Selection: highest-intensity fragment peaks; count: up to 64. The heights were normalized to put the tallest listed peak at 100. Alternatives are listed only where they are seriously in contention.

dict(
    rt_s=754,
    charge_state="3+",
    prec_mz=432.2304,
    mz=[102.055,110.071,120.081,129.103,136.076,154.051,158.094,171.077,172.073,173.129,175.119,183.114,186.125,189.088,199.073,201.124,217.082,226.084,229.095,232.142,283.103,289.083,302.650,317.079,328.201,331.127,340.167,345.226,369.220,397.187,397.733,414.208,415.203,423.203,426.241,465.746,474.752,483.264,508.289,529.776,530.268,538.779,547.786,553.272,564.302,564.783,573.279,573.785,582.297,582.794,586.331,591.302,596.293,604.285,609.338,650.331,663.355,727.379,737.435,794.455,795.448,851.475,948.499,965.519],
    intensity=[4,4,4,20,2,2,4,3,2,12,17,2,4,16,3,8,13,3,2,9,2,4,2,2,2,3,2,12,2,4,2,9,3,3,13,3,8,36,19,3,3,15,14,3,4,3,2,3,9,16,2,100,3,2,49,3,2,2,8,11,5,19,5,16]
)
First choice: ISENGGKTYLGR - 0.99
Mods: none
Error: +1.3 ppm
Matched intensity: 81%
Bond coverage: 11 of 11
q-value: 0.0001
Observed mass: 1293.669 Da
Marked peaks:
| m/z | ion |
|---|---|
| 102.06 | imm. E |
| 136.08 | imm. Y |
| 158.09 | y1-NH3 |
| 172.07 | int. NG |
| 173.13 | a2 |
| 175.12 | y1 |
| 183.11 | b2-H2O |
| 186.13 | int. GK |
| 189.09 | int. SE-CO |
| 199.07 | int. SE-H2O |
| 201.12 | b2 |
| 217.08 | int. SE |
| 229.10 | int. NGG |
| 232.14 | y2 |
| 328.20 | y3-NH3 |
| 331.13 | int. SEN |
| 345.23 | y3 |
| 369.22 | y6²⁺ |
| 397.73 | y7²⁺ |
| 426.24 | y8²⁺ |
| 474.75 | y9-NH3²⁺ |
| 483.26 | y9²⁺ |
| 508.29 | y4 |
| 538.78 | y10-H2O²⁺ |
| 547.79 | y10²⁺ |
| 582.30 | y11-H2O²⁺ |
| 582.79 | y11-NH3²⁺ |
| 591.30 | y11²⁺ |
| 609.34 | y5 |
| 737.44 | y6 |
| 794.46 | y7 |
| 851.48 | y8 |
| 948.50 | y9-NH3 |
| 965.52 | y9 |

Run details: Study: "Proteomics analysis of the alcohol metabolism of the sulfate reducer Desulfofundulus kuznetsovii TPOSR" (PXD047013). Sample: Desulfofundulus sp. TPOSR. Recorded for this sample: strain: TPOSR (DSM 110707); genome: GCF_011393055.1; material: cells; treatment: lactate (20 mM) as electron donor; time: mid-exponential phase. The enzyme used for digestion was trypsin. The fragmentation method was HCD, and the measurements were made on Orbitrap Exploris 480.